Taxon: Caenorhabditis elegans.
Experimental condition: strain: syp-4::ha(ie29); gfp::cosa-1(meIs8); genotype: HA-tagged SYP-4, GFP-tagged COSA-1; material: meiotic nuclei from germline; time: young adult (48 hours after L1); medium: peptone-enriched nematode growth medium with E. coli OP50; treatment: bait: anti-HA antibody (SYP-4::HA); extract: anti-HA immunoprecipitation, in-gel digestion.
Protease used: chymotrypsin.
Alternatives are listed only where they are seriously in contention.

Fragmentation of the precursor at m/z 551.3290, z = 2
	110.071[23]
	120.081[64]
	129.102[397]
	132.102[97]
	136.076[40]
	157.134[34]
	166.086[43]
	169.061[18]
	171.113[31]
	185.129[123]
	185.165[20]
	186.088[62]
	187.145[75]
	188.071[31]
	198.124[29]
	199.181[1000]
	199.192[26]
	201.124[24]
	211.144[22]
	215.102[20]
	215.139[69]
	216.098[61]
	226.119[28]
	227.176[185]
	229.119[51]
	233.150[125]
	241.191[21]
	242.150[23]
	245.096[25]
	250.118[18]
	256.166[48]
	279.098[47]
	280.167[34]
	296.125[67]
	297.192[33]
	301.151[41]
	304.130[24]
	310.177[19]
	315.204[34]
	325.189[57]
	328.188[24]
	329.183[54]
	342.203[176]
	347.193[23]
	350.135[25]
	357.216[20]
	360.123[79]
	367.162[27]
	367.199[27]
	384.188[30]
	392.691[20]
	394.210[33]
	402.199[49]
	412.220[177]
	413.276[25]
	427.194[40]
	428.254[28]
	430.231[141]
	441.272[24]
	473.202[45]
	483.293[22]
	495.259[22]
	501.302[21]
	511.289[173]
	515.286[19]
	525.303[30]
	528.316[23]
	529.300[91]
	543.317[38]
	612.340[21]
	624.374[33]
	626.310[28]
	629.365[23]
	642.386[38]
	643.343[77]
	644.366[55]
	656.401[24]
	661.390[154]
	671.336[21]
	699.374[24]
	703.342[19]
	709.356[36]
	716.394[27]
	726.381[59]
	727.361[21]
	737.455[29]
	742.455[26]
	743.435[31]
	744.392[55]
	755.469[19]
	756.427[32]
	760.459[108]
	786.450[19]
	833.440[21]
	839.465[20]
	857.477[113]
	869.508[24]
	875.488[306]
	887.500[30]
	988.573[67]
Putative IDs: {"IIDVKSVNTL": "99%"}
Mods: none
Elemental formula: C49H88N12O16
Theoretical neutral mass: 1100.6441 Da
Precursor mass error: -0.6 ppm
Intensity explained: 52%
Backbone bonds with an ion: 8 of 9
Protein: Putative thiosulfate sulfurtransferase mpst-1 (mpst-1, O17730)
Location: 6-15
Taxon: Caenorhabditis elegans
Order taken from the database: K5-S6
Explained peaks: 132.102 -> y1+ +L, 233.150 -> y2+ +T, 347.193 -> y3+ +N, 661.390 -> y6+ +KSV, 760.459 -> y7+ +V, 875.488 -> y8+ +D, 988.573 -> y9+ +I, 227.176 -> b2+ +II, 342.203 -> b3+ +D, 441.272 -> b4+ +V, 656.401 -> b6+ +KS, 755.469 -> b7+ +V, 869.508 -> b8+ +N, 215.139 -> y2-H2O+, 329.183 -> y3-H2O+, 428.254 -> y4-H2O+, 515.286 -> y5-H2O+, 644.366 -> y6-NH3+, 742.455 -> y7-H2O+, 743.435 -> y7-NH3+, 857.477 -> y8-H2O+, 737.455 -> b7-H2O+, 199.181 -> a2+, 413.276 -> a4+, 201.124 -> internal ID-CO, 215.102 -> internal DV, 216.098 -> internal NT, 229.119 -> internal ID, 297.192 -> internal VKS-H2O, 301.151 -> internal SVN, 315.204 -> internal VKS, 328.188 -> internal IDV, 402.199 -> internal SVNT, 430.231 -> internal DVKS